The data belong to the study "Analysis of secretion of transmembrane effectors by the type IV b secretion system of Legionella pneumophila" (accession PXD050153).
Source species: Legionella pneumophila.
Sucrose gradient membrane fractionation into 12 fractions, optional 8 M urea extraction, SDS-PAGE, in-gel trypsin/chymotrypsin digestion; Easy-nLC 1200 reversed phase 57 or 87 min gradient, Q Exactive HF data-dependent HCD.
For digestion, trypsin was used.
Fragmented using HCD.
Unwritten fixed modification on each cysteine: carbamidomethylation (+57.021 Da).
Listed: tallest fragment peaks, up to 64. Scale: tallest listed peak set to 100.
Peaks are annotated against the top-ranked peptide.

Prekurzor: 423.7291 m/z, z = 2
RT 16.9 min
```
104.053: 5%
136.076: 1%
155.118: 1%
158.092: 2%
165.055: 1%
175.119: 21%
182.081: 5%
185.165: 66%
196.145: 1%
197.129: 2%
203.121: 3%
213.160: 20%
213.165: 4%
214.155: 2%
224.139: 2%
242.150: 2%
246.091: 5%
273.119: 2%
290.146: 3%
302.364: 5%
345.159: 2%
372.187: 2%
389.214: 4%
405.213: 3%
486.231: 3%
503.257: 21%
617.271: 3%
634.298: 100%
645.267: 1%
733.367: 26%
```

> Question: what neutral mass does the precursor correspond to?
Mass (neutral) 845.444 Da, computed as (m/z − 1.00728) × 2.

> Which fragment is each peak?
175.119 y(1) +R | 290.146 y(2) +D | 389.214 y(3) +V | 503.257 y(4) +N | 634.298 y(5) +M | 733.367 y(6) +V | 213.160 b(2) +IV | 158.092 y(1)-NH3 | 273.119 y(2)-NH3 | 372.187 y(3)-NH3 | 486.231 y(4)-NH3 | 617.271 y(5)-NH3 | 185.165 a(2) | 246.091 internal MN | 345.159 internal VMN | 104.053 M immonium

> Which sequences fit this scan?
IVMNVDR - secure, 99%